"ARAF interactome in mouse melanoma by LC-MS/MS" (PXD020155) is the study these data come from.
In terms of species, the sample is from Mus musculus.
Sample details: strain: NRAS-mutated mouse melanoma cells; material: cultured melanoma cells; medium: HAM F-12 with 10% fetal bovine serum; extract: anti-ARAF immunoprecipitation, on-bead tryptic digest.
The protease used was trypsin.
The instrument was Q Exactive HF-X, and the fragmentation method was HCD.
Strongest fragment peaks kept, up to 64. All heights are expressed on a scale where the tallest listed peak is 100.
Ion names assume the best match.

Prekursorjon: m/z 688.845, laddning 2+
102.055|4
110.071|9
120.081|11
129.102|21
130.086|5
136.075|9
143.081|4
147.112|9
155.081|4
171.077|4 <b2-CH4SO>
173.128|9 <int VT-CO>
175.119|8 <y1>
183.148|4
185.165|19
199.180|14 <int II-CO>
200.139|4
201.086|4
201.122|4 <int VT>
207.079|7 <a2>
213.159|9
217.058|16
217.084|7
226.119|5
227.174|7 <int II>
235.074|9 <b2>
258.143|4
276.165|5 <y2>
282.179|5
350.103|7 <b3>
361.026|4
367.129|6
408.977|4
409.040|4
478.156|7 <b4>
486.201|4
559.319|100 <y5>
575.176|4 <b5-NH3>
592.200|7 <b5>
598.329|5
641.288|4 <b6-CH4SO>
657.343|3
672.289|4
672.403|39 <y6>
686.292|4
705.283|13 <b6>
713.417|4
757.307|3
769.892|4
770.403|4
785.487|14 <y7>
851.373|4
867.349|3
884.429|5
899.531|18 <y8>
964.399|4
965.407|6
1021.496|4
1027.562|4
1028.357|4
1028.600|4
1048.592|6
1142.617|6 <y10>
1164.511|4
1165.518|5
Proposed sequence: M(+15.99)SDQNIIPSVTR
Confidence in the match: 0.99
Alternative assignments: none close
PTMs: oxidation on M1
Elemental formula: C56H97N17O21S
Backbone bonds with an ion: 8 of 11
Taxon: Mus musculus
Neutral mass: 1375.675 Da
Residues whose order the peaks leave open: M1-S2, P8-V10